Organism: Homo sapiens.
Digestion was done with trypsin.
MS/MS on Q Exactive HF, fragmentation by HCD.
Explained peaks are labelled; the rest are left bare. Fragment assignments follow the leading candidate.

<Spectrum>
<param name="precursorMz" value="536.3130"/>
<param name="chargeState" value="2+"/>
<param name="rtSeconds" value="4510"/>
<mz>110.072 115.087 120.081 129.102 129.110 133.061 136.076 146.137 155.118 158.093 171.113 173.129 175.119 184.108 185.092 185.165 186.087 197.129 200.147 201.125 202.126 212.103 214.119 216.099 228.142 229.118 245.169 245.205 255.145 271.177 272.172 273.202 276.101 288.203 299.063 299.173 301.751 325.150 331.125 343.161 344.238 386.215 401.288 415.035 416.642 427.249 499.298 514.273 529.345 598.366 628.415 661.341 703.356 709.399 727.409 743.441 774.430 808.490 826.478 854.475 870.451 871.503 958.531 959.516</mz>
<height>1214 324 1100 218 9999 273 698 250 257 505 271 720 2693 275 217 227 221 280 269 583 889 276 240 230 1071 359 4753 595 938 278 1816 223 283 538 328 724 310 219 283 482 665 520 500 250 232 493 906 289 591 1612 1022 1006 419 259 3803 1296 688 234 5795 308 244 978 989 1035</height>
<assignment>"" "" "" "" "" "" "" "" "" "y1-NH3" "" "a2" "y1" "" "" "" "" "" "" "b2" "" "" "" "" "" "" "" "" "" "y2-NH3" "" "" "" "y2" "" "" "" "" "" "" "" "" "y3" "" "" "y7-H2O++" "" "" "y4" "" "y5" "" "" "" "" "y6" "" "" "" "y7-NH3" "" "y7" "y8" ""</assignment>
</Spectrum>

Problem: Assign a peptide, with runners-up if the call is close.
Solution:
1. LSQDVQLLR | 99%

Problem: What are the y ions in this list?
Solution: y1, y2, y3, y4, y5, y6, y7 and y8.

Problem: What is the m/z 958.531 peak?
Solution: Peak at m/z 958.531, assigned y8: the last 8 residues (SQDVQLLR), charge 1+.

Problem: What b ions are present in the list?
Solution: b2.

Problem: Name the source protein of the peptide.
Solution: NADP-dependent malic enzyme, mitochondrial (ME3, Q16798), residues 84 to 92.